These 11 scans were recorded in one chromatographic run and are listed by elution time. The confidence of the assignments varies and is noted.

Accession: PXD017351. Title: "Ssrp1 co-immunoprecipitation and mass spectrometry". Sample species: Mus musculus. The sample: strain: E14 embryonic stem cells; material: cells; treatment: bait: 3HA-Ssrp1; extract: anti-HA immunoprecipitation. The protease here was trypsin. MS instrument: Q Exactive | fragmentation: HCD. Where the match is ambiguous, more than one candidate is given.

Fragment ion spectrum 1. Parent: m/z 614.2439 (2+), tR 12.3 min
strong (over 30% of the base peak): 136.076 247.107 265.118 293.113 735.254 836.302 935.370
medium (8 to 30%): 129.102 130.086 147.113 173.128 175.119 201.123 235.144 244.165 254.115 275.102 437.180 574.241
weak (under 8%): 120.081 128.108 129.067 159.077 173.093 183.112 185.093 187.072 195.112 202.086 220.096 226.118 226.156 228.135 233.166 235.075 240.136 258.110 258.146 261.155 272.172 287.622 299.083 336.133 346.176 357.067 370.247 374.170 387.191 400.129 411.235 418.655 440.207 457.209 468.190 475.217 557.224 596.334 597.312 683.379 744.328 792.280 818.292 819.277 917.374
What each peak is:
175.119	y(1)
336.133	y(2)
437.180	y(3)
574.241	y(4)
287.622	y(4)++
735.254	y(5)
836.302	y(6)
418.655	y(6)++
935.370	y(7)
468.190	y(7)++
293.113	b(2)
818.292	y(6)-H2O
819.277	y(6)-NH3
275.102	b(2)-H2O
374.170	b(3)-H2O
475.217	b(4)-H2O
265.118	a(2)
173.128	int. VT-CO
183.112	int. VT-H2O
201.123	int. VT
299.083	int. C[+58.0055]H
400.129	int. TC[+58.0055]H
136.076	immonium Y
Rank 1: EYVTC[+58.0055]HTC[+58.0055]R
P(correct): 90%
Not ruled out: none in contention
Observed mass: 1226.473 Da

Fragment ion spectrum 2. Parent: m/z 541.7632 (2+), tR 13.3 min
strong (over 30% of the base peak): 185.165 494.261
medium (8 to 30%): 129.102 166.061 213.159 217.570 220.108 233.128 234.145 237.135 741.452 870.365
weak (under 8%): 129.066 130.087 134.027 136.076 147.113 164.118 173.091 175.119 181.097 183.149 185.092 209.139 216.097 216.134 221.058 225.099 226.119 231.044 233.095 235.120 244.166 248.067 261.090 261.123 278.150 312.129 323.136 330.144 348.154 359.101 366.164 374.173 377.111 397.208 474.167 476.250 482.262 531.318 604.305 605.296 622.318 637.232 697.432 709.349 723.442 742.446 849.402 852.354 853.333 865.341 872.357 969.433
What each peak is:
147.113	y(1)
234.145	y(2)
397.208	y(3)
494.261	y(4)
622.318	y(5)
709.349	y(6)
870.365	y(7)
969.433	y(8)
213.159	b(2)
374.173	b(3)
129.102	y(1)-H2O
130.087	y(1)-NH3
216.134	y(2)-H2O
476.250	y(4)-H2O
604.305	y(5)-H2O
605.296	y(5)-NH3
852.354	y(7)-H2O
853.333	y(7)-NH3
185.165	a(2)
216.097	int. SQ
226.119	int. QP
233.095	int. VC[+58.0055]-CO
233.128	int. PY-CO
261.090	int. VC[+58.0055]
261.123	int. PY
330.144	int. PYS-H2O
348.154	int. PYS
359.101	int. C[+58.0055]SQ-H2O
377.111	int. C[+58.0055]SQ
474.167	int. C[+58.0055]SQP
136.076	immonium Y
Rank 1: IVC[+58.0055]SQPYSK
P(correct): 90%
Not ruled out: none in contention
Observed mass: 1081.512 Da

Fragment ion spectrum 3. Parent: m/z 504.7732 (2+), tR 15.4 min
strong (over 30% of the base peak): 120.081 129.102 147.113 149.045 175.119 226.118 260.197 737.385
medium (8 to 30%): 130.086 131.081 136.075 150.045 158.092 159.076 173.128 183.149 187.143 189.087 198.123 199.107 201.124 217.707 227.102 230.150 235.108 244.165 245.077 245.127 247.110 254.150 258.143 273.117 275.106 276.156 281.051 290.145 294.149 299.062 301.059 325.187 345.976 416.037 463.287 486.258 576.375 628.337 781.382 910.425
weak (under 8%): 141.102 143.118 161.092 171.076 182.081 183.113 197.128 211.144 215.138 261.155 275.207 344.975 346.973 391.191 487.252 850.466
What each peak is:
147.113	y(1)
275.207	y(2)
463.287	y(4)
576.375	y(5)
737.385	y(6)
850.466	y(7)
159.076	b(2)
129.102	y(1)-H2O
130.086	y(1)-NH3
254.150	b(3)-H2O
131.081	a(2)
244.165	a(3)
Rank 1: ASLC[+58.0055]ISTKK
P(correct): 90%
Not ruled out: none in contention
Observed mass: 1007.532 Da

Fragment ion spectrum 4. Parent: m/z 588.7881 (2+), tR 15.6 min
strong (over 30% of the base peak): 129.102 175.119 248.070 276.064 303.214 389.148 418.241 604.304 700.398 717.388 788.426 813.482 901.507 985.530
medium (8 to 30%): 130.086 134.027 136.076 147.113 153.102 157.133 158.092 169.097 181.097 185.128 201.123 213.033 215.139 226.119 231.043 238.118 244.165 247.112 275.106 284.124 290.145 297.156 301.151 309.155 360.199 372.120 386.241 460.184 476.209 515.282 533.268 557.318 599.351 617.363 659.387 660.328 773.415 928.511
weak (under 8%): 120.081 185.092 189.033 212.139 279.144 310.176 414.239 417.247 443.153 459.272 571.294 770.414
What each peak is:
147.113	y(1)
303.214	y(2)
418.241	y(3)
533.268	y(4)
604.304	y(5)
717.388	y(6)
788.426	y(7)
901.507	y(8)
276.064	b(2)
389.148	b(3)
460.184	b(4)
129.102	y(1)-H2O
130.086	y(1)-NH3
770.414	y(7)-H2O
372.120	b(3)-NH3
248.070	a(2)
157.133	int. LA-CO
185.128	int. LA
247.112	int. C[+58.0055]L-CO
275.106	int. C[+58.0055]L
Rank 1: NC[+58.0055]LALADDRK
P(correct): 90%
Not ruled out: none in contention
Observed mass: 1175.562 Da

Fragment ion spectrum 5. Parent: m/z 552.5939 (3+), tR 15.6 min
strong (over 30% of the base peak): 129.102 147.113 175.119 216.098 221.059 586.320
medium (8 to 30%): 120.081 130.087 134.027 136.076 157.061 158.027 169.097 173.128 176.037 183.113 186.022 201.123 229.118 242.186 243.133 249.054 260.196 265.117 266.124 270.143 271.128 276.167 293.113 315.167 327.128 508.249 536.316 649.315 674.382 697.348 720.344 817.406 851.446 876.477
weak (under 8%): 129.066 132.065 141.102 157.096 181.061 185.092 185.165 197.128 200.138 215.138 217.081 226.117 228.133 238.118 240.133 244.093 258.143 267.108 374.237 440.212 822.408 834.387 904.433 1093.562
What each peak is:
147.113	y(1)
260.196	y(2)
374.237	y(3)
586.320	y(5)
1093.562	y(9)
249.054	b(2)
129.102	y(1)-H2O
130.087	y(1)-NH3
242.186	y(2)-H2O
697.348	y(6)-NH3
221.059	a(2)
315.167	int. SQV
327.128	int. PDN
440.212	int. PDNI
508.249	int. LEHQ
Rank 1: SC[+58.0055]SQVLEHQPDNIK
P(correct): 90%
Not ruled out: none in contention
Observed mass: 1654.760 Da

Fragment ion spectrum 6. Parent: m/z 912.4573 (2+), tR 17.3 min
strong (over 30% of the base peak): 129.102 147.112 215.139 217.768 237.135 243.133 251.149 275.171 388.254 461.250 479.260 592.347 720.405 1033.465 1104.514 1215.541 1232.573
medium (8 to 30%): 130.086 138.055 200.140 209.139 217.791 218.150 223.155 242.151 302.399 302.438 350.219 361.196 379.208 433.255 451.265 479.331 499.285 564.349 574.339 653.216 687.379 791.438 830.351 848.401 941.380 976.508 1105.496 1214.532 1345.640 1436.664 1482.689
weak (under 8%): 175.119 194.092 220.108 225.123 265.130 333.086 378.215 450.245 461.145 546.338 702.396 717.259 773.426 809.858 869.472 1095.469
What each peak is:
147.112	y(1)
218.150	y(2)
275.171	y(3)
388.254	y(4)
687.379	y(7)
848.401	y(8)
1033.465	y(10)
1104.514	y(11)
1232.573	y(12)
1345.640	y(13)
1482.689	y(14)
243.133	b(2)
479.260	b(4)
592.347	b(5)
720.405	b(6)
791.438	b(7)
976.508	b(9)
1436.664	b(13)
129.102	y(1)-H2O
130.086	y(1)-NH3
200.140	y(2)-H2O
499.285	y(5)-NH3
1215.541	y(12)-NH3
225.123	b(2)-H2O
461.250	b(4)-H2O
574.339	b(5)-H2O
702.396	b(6)-H2O
773.426	b(7)-H2O
215.139	a(2)
451.265	a(4)
564.349	a(5)
209.139	int. VH-CO
223.155	int. HI-CO
237.135	int. VH
242.151	int. IQ
251.149	int. HI
333.086	int. C[+58.0055]GN
350.219	int. IVH
379.208	int. HIQ
450.245	int. HIQA
461.145	int. QC[+58.0055]GN
Rank 1: EIVHIQAGQC[+58.0055]GNQIGAK
P(correct): 45%
Not ruled out: EIVHLQAGQC[+58.0055]GNQIGAK - 45%
Leucine and isoleucine cannot be told apart here.
Observed mass: 1822.900 Da

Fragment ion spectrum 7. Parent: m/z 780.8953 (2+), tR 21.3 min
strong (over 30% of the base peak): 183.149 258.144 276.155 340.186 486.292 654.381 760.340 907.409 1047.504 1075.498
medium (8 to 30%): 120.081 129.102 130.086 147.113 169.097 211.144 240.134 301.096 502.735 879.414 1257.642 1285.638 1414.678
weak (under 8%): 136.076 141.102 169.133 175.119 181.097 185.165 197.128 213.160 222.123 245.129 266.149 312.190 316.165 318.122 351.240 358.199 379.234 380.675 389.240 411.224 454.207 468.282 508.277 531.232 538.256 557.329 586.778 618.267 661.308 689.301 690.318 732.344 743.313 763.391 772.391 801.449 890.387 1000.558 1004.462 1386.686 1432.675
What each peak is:
147.113	y(1)
276.155	y(2)
389.240	y(3)
486.292	y(4)
557.329	y(5)
654.381	y(6)
801.449	y(7)
318.122	b(2)
531.232	b(4)
618.267	b(5)
689.301	b(6)
760.340	b(7)
380.675	b(7)++
907.409	b(8)
454.207	b(8)++
1004.462	b(9)
502.735	b(9)++
1075.498	b(10)
538.256	b(10)++
586.778	b(11)++
1285.638	b(12)
1414.678	b(13)
129.102	y(1)-H2O
130.086	y(1)-NH3
258.144	y(2)-H2O
468.282	y(4)-H2O
301.096	b(2)-NH3
743.313	b(7)-NH3
890.387	b(8)-NH3
661.308	a(6)
732.344	a(7)
879.414	a(8)
1047.504	a(10)
1257.642	a(12)
1386.686	a(13)
141.102	int. PA-CO
169.097	int. PA
183.149	int. PI-CO
211.144	int. PI
245.129	int. FP
266.149	int. PAP
316.165	int. AFP
340.186	int. PIE
379.234	int. PAPI
411.224	int. APIE
508.277	int. PAPIE
120.081	immonium F
Rank 1: C[+58.0055]RVNSAAFPAPIEK
P(correct): 90%
Not ruled out: none in contention
Observed mass: 1559.776 Da

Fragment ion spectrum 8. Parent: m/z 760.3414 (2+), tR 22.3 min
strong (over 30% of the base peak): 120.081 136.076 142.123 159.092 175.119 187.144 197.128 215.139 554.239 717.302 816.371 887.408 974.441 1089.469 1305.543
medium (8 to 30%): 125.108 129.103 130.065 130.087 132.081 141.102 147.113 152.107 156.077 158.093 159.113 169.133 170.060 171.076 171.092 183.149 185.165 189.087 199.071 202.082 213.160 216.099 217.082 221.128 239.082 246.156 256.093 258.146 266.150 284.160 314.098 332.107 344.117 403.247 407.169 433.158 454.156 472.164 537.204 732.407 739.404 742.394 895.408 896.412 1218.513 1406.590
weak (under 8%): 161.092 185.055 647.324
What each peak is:
175.119	y(1)
246.156	y(2)
407.169	y(3)
554.239	y(4)
717.302	y(5)
816.371	y(6)
887.408	y(7)
974.441	y(8)
1089.469	y(9)
1218.513	y(10)
1305.543	y(11)
1406.590	y(12)
215.139	b(2)
158.093	y(1)-NH3
197.128	b(2)-H2O
284.160	b(3)-H2O
187.144	a(2)
161.092	int. TS-CO
171.076	int. TS-H2O
189.087	int. TS
199.071	int. SE-H2O
217.082	int. SE
258.146	int. SAV
314.098	int. SED-H2O
332.107	int. SED
433.158	int. TSED
120.081	immonium F
136.076	immonium Y
Rank 1: LTSEDSAVYFC[+58.0055]AR
P(correct): 90%
Not ruled out: none in contention
Observed mass: 1518.668 Da

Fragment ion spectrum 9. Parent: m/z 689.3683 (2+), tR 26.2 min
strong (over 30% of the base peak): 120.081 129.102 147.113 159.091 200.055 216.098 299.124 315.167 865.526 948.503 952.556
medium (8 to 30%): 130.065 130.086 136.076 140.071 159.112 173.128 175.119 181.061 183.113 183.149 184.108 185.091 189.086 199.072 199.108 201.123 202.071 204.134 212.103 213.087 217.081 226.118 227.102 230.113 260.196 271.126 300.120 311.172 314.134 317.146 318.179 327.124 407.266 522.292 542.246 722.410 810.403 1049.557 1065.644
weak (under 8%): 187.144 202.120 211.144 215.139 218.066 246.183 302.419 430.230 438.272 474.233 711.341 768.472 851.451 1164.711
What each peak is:
147.113	y(1)
260.196	y(2)
407.266	y(3)
522.292	y(4)
722.410	y(6)
851.451	y(7)
948.503	y(8)
1049.557	y(9)
201.123	b(2)
430.230	b(4)
129.102	y(1)-H2O
130.086	y(1)-NH3
183.113	b(2)-H2O
311.172	b(3)-H2O
173.128	a(2)
314.134	int. PES
317.146	int. SQT
542.246	int. PESLD
120.081	immonium F
Rank 1: LSQTPESLDFLK
P(correct): 99%
Not ruled out: none in contention
Error: +2.4 ppm | Cleavages seen: 9 of 11 | Observed mass: 1376.722 Da

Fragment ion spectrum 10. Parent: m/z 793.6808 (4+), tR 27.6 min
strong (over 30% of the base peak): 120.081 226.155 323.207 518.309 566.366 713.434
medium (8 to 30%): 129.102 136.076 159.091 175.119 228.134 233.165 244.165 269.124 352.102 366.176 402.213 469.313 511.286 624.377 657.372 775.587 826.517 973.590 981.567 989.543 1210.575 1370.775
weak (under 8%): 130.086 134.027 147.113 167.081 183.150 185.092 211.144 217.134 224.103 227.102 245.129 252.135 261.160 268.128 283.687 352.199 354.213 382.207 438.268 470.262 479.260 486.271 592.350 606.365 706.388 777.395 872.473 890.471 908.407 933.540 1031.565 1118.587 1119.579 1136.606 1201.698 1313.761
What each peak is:
147.113	y(1)
244.165	y(2)
469.313	y(4)
566.366	y(5)
283.687	y(5)++
713.434	y(6)
826.517	y(7)
973.590	y(8)
1313.761	y(12)
1370.775	y(13)
981.567	y(19)++
211.144	b(2)
624.377	b(6)
1210.575	b(12)
129.102	y(1)-H2O
130.086	y(1)-NH3
226.155	y(2)-H2O
606.365	b(6)-H2O
183.150	a(2)
167.081	int. PS-H2O
185.092	int. PS
217.134	int. FP-CO
228.134	int. NI
233.165	int. FI-CO
245.129	int. FP
252.135	int. PPG
261.160	int. FI
269.124	int. PGN
323.207	int. PKP
366.176	int. PPGN
382.207	int. PGNI
479.260	int. PPGNI
511.286	int. PKPST
592.350	int. PPGNIL
120.081	immonium F
Rank 1: IPKPSTPPGSSC[+58.0055]PPGNILGGPSVFIFPPKPK
P(correct): 90%
Not ruled out: none in contention
Observed mass: 3170.694 Da

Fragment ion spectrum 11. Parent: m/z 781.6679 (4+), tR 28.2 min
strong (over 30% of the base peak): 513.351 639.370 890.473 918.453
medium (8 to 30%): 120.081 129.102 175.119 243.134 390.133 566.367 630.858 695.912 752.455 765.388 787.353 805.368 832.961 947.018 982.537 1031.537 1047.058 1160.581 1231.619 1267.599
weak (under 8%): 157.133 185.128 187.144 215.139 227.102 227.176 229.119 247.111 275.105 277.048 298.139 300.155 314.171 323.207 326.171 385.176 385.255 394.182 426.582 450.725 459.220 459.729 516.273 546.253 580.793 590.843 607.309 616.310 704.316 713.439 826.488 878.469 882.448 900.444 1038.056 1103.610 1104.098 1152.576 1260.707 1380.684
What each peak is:
175.119	y(1)
385.255	y(3)
513.351	y(4)
590.843	y(10)++
639.370	y(11)++
426.582	y(11)+++
695.912	y(12)++
752.455	y(13)++
832.961	y(14)++
890.473	y(15)++
947.018	y(16)++
982.537	y(17)++
1047.058	y(18)++
459.220	b(5)
546.253	b(6)
704.316	b(8)
805.368	b(9)
918.453	b(10)
459.729	b(10)++
1031.537	b(11)
516.273	b(11)++
1160.581	b(12)
580.793	b(12)++
1231.619	b(13)
616.310	b(13)++
1260.707	y(11)-NH3
630.858	y(11)-NH3++
1038.056	y(18)-H2O++
227.102	b(2)-NH3
787.353	b(9)-H2O
394.182	b(9)-H2O++
900.444	b(10)-H2O
450.725	b(10)-H2O++
607.309	b(13)-H2O++
157.133	int. AL-CO
185.128	int. AL
187.144	int. TL-CO
215.139	int. TL
227.176	int. LL
229.119	int. LD
243.134	int. LE
247.111	int. C[+58.0055]I-CO
275.105	int. C[+58.0055]I
277.048	int. DC[+58.0055]
300.155	int. ALD
314.171	int. LEA
390.133	int. LDC[+58.0055]
Rank 1: KDGSASGTTLLEALDC[+58.0055]ILPPTRPTDKPLR
P(correct): 90%
Not ruled out: none in contention
Observed mass: 3122.642 Da